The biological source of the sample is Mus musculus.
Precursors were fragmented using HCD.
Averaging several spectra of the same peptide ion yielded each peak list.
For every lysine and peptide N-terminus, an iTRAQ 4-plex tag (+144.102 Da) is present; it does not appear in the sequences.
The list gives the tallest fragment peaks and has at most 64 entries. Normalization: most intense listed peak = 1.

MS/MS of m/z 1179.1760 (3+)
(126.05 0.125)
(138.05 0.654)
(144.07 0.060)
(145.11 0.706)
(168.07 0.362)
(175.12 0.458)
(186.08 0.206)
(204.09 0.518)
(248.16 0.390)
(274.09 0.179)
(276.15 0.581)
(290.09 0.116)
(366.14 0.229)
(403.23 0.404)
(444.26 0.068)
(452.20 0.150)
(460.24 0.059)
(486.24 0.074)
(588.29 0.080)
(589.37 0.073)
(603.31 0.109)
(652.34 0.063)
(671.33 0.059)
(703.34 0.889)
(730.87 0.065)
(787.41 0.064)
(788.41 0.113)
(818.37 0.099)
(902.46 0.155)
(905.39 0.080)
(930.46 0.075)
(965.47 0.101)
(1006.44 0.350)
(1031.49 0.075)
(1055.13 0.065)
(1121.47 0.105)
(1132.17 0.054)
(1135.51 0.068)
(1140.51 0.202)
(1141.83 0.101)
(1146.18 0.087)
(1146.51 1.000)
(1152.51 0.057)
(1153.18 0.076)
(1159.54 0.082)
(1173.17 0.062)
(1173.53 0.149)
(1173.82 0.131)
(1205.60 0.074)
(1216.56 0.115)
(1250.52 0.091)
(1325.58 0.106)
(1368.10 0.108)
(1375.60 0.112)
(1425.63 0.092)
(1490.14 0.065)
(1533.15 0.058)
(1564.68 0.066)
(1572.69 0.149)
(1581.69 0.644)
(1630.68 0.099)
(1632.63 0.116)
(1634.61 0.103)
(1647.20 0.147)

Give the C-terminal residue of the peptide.
R = arginine.

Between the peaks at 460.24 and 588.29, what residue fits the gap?
The interval measures 128.05 and matches glutamine (Q), residue mass 128.06.

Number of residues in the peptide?
It contains 32 residues.

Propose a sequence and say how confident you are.
MPSQTVSSSRPSALTEGS[+79.9663]EEEDTSDGGADIDR (confidence 95%)

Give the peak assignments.
- 1146.51: precursor-H3PO4^3
- 703.34: y7
- 145.11: intact tag
- 1581.69: y31-H3PO4^2
- 276.15: b1
- 175.12: y1
- 403.23: y3
- 248.16: a1
- 1006.44: y10
- 902.46: b16^2
- 1216.56: b22-H3PO4^2
- 788.41: b6
- 603.31: b10^2
- 1368.10: b25-H3PO4^2
- 1325.58: y26-H3PO4^2
- 1121.47: y11
- 965.47: b18-H3PO4^2
- 1630.68: y31^2
- 818.37: y8
- 1425.63: y28-H3PO4^2
- 1250.52: y12
- 588.29: b4
- 905.39: y9
- 1031.49: b9-H2O
- 1205.60: b10
- 730.87: b13^2
- 787.41: b14^2
- 1173.17: precursor-H2O^3
- 671.33: b5-H2O
- 460.24: b3
- 1533.15: y30-H3PO4^2

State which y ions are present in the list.
y1, y3, y7, y8, y9, y10, y11, y12 and y31.

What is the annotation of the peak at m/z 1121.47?
m/z 1121.47 represents y11, namely the last 11 residues (DTSDGGADIDR), charge 1+.

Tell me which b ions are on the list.
b1, b3, b4, b6, b10, b13, b14 and b16.